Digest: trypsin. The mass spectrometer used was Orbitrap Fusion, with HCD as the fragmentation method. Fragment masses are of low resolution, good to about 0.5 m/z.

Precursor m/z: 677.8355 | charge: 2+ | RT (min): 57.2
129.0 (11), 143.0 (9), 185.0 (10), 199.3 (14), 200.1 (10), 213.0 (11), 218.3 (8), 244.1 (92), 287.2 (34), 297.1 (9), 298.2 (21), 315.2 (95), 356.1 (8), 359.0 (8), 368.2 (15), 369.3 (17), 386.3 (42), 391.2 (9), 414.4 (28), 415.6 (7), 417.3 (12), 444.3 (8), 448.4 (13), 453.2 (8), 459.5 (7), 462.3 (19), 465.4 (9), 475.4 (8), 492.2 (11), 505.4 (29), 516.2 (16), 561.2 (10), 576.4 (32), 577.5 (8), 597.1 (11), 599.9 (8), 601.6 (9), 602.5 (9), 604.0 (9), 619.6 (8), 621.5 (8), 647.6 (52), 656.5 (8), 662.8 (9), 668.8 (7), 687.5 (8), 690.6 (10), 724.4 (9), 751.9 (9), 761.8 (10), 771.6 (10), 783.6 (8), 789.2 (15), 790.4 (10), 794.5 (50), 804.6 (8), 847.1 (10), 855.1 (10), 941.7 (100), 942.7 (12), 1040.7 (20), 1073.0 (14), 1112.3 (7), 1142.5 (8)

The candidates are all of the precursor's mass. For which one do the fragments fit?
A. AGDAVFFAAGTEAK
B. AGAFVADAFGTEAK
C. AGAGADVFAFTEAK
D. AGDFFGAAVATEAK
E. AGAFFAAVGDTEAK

Answer: A
Matched fragment ions of the b and y series: 13 for A, 5 for B, 4 for C, 5 for D and 5 for E.

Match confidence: confident, 99%
Fragment annotation: 218.3 (y2 +AK), 448.4 (y4 +TE), 505.4 (y5 +G), 576.4 (y6 +A), 647.6 (y7 +A), 794.5 (y8 +F), 941.7 (y9 +F), 1040.7 (y10 +V), 129.0 (b2 +AG), 244.1 (b3 +D), 315.2 (b4 +A), 414.4 (b5 +V), 561.2 (b6 +F), 690.6 (b7-H2O), 287.2 (a4), 386.3 (a5), 668.8 (prec-H2O(2+)), 415.6 (b5 13C), 577.5 (y6 13C), 942.7 (y9 13C)